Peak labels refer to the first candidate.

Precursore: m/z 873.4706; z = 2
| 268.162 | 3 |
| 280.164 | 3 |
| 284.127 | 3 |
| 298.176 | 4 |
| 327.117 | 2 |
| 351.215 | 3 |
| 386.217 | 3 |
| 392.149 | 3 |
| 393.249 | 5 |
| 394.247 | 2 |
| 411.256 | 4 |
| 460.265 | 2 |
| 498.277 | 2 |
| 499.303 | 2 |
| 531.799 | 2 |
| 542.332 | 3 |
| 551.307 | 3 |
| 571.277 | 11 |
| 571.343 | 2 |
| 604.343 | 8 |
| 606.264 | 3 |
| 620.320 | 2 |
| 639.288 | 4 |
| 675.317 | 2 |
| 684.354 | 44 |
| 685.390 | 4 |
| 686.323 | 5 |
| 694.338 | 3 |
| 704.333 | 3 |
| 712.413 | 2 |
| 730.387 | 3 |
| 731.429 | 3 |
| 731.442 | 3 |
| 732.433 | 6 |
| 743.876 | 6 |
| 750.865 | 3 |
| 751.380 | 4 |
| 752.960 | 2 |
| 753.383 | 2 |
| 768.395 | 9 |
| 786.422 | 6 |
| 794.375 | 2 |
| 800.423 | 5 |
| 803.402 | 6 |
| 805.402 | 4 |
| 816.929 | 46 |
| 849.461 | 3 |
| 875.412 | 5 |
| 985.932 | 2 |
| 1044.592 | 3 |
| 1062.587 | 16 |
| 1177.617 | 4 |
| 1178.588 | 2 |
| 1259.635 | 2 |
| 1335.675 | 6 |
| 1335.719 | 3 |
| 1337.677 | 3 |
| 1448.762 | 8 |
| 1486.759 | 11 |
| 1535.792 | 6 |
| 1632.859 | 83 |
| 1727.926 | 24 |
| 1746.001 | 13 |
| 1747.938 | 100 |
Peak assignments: 731.429: y(6), 1062.587: y(9) +PAY, 531.799: y(9)^2+, 1177.617: y(10) +D, 1335.675: y(12) +SA, 1448.762: y(13) +I, 1535.792: y(14) +S, 768.395: y(14)^2+, 1632.859: y(15) +P, 816.929: y(15)^2+, 298.176: b(3) +IPS, 411.256: b(4) +I, 684.354: b(7) +SAD, 694.338: b(13)^2+, 1486.759: b(14) +V, 743.876: b(14)^2+, 800.423: b(15)^2+ +L, 1044.592: y(9)-H2O, 280.164: b(3)-H2O, 393.249: b(4)-H2O
Proposed peptides:
- IPSISADPAYKDEVLK (0.99)
Chemical formula: C79H128N18O26 | Monoisotopic mass: 1744.9247 Da | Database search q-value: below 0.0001 | Observed mass: 1744.927 Da | Residues the ladder does not order: S5-A6, P8-Y10, K11-E13

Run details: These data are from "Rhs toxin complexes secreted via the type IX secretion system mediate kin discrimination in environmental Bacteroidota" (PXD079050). The sample material stems from Chryseobacterium nematophagum. Recorded for this sample: material: culture supernatant (secreted proteins); genotype: wild type; time: overnight culture; extract: TCA precipitation. The proteins had been digested by trypsin. Acquisition was done on timsTOF HT.